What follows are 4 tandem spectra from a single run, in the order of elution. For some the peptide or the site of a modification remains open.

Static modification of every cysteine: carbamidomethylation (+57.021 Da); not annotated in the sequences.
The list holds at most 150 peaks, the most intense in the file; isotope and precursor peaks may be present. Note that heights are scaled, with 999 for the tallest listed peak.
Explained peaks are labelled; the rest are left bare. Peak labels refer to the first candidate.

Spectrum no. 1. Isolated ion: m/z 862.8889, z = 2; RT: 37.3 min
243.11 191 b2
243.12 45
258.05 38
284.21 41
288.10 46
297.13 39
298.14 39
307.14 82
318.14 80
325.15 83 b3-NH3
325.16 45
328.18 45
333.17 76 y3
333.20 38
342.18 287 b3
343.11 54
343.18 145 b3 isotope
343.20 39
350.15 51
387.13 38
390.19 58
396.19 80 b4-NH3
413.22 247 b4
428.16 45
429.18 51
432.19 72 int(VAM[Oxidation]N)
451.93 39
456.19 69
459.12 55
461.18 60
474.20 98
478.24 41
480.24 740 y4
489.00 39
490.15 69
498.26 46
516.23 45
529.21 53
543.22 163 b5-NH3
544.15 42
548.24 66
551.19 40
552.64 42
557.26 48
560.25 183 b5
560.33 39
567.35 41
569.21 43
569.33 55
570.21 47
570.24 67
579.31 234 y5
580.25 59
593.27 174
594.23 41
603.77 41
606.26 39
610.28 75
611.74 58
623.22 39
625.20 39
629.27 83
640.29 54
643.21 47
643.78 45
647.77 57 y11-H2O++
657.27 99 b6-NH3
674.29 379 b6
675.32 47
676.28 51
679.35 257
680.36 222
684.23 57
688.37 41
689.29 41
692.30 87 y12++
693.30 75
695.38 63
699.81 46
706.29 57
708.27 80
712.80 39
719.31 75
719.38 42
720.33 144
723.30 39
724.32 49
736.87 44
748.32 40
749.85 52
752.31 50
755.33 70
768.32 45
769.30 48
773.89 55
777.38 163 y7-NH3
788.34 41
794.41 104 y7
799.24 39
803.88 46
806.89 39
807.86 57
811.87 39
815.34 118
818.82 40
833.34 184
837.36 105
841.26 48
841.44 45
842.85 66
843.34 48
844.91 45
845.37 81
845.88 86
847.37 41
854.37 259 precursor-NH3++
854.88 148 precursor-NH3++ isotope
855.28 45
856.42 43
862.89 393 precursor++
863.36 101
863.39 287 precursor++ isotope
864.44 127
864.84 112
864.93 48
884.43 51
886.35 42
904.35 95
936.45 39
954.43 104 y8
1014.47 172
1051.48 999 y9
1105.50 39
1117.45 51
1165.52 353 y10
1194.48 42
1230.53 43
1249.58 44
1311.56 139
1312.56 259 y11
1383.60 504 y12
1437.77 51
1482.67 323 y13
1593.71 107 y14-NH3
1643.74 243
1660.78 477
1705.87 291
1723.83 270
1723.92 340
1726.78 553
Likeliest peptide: NQVAM[Oxidation]NPCNTVFDAK, probability 99%
Observed mass: 1723.763 Da

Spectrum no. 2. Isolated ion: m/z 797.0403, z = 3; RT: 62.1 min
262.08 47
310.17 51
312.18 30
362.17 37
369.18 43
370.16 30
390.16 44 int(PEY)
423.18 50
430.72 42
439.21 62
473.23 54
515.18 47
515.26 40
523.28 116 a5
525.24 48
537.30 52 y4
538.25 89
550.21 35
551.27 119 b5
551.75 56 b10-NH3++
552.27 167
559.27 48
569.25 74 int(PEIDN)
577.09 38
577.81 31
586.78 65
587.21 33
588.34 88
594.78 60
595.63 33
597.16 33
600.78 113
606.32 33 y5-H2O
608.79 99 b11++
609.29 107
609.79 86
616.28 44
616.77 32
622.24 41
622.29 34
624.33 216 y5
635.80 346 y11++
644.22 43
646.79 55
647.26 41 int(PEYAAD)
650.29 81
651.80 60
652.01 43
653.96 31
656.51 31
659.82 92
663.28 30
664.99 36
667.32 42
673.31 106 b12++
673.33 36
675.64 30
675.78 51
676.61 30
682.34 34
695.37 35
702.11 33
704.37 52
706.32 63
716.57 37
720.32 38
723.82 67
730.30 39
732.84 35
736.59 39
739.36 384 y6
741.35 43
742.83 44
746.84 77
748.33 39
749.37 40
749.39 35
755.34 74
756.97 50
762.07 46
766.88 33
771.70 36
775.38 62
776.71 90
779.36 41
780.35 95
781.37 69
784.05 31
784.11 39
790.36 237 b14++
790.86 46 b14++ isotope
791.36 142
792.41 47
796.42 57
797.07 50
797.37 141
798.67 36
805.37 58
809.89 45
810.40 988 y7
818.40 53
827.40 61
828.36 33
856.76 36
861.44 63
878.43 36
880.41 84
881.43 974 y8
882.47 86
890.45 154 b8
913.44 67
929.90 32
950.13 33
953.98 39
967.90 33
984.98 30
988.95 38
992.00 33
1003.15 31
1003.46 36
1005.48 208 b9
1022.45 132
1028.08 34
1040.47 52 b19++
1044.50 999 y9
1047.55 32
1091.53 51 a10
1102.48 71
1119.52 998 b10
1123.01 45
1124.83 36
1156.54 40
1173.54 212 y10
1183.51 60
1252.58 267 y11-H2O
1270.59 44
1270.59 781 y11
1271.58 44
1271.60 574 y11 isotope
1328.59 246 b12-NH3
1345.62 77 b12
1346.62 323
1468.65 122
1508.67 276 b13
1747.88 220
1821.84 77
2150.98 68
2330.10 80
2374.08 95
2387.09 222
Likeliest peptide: GAWVHPEIDNPEYAADSNIYK, probability 99%
Observed mass: 2388.099 Da

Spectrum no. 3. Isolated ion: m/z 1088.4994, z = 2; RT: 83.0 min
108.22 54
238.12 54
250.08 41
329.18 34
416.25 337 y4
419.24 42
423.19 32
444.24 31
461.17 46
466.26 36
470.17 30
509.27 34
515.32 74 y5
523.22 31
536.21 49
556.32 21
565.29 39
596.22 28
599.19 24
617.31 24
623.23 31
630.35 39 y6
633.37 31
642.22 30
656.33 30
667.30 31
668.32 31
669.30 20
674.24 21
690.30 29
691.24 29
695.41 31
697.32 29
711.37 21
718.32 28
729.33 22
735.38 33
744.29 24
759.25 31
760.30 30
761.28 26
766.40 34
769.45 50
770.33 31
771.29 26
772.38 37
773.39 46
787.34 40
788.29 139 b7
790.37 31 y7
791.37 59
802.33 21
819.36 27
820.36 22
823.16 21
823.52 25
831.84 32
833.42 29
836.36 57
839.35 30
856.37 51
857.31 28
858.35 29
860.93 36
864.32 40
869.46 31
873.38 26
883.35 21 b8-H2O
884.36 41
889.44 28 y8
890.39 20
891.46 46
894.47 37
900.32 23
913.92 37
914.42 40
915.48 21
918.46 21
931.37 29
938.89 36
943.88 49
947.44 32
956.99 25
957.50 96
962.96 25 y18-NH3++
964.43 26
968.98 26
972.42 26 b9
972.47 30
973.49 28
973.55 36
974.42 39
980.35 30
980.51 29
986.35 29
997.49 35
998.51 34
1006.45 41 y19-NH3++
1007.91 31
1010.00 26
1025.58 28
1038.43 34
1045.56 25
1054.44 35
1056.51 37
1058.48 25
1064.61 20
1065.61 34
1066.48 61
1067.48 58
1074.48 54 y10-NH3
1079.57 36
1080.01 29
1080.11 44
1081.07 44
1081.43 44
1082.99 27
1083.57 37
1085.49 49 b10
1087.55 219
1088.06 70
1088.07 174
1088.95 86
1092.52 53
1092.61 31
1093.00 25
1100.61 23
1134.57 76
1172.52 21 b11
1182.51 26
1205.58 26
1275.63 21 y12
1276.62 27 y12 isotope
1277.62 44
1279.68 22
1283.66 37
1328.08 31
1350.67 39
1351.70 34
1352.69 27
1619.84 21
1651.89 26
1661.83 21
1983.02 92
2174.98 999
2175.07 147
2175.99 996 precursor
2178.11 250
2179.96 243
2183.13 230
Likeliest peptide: M[Oxidation]SSFGDFIALSDVCDVPTAK, probability 90%
Observed mass: 2174.984 Da

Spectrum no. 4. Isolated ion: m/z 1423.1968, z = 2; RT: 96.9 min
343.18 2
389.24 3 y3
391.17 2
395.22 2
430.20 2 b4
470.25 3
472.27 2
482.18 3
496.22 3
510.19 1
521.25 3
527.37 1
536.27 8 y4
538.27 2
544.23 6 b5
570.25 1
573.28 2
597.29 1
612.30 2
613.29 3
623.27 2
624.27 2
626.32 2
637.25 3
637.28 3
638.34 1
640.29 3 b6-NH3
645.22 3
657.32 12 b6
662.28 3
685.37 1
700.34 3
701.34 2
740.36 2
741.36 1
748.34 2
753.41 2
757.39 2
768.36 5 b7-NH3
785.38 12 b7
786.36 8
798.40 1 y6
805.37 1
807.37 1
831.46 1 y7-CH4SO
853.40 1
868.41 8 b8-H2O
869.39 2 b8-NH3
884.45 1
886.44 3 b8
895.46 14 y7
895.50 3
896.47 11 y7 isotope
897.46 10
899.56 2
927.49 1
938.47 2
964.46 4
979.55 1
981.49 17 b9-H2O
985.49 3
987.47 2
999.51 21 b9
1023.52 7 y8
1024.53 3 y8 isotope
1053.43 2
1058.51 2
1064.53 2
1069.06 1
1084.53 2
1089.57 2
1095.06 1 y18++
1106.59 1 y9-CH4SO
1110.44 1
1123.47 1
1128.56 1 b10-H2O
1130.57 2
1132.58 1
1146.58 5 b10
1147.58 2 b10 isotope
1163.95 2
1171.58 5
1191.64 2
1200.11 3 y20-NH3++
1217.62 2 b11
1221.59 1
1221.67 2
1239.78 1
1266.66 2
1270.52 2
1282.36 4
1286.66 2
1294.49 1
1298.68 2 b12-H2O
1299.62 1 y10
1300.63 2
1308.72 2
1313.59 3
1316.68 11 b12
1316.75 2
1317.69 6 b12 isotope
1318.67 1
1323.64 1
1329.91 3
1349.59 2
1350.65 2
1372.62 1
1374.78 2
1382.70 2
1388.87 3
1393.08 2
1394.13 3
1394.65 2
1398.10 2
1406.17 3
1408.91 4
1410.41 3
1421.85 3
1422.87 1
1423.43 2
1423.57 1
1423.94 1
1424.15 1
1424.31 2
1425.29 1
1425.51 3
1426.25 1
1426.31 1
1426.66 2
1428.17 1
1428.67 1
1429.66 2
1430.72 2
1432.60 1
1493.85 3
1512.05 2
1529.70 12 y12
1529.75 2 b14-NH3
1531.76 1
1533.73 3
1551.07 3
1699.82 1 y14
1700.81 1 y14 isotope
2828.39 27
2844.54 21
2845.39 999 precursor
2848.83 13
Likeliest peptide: LSDNNIQTIFAVTEEFQPVYM[Oxidation]ELK, probability 60%
Observed mass: 2844.379 Da

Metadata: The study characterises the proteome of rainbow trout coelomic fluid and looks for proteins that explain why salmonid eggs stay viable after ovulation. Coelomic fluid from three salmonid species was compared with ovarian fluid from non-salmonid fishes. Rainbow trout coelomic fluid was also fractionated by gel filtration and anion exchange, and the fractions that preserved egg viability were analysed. Digest: trypsin. Acquisition was done on timsTOF Pro.